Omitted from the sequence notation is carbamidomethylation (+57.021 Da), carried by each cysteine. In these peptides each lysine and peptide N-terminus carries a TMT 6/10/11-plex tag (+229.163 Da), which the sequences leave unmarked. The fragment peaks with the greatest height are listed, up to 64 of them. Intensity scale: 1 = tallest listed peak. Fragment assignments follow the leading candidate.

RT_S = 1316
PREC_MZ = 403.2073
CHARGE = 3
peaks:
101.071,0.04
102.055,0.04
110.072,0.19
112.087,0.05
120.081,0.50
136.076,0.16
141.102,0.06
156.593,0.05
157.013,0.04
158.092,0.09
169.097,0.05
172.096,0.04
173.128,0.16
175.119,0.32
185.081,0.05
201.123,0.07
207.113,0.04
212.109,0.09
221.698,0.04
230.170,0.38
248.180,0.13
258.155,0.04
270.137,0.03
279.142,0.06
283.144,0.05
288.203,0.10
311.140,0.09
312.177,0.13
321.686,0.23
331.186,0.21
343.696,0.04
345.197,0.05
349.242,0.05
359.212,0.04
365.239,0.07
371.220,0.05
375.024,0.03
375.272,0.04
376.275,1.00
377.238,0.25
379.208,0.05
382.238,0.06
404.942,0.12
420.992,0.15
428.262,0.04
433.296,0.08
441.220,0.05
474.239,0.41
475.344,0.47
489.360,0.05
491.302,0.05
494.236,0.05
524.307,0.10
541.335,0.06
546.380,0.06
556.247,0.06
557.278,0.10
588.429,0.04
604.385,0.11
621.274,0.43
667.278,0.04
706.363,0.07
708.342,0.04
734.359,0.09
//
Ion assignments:
175.119	y1
312.177	y2
156.593	y2++
441.220	y3
556.247	y4
377.238	b1
524.307	b2
158.092	y1-NH3
212.109	y3-H2O++
667.278	y5-NH3
349.242	a1
101.071	Imm-Q
102.055	Imm-E
110.072	Imm-H
112.087	Imm-R-NH3
120.081	Imm-F
230.170	cleaved tag
Putative peptide: FFQDEHR (prob. 0.99)
Modified residues: only the fixed ones
Mass error: +1.3 ppm
Cleavages seen: 6 of 6
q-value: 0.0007
Taxon: Oceanidesulfovibrio marinus
Observed mass: 1206.600 Da

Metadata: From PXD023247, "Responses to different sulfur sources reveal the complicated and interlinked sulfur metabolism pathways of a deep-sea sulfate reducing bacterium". The sample material stems from Oceanidesulfovibrio marinus. Recorded for this sample: run type: fraction series; strain: CS1; material: cells. Protease: trypsin. The mass spectrometer used was Q Exactive Plus, with HCD as the fragmentation method.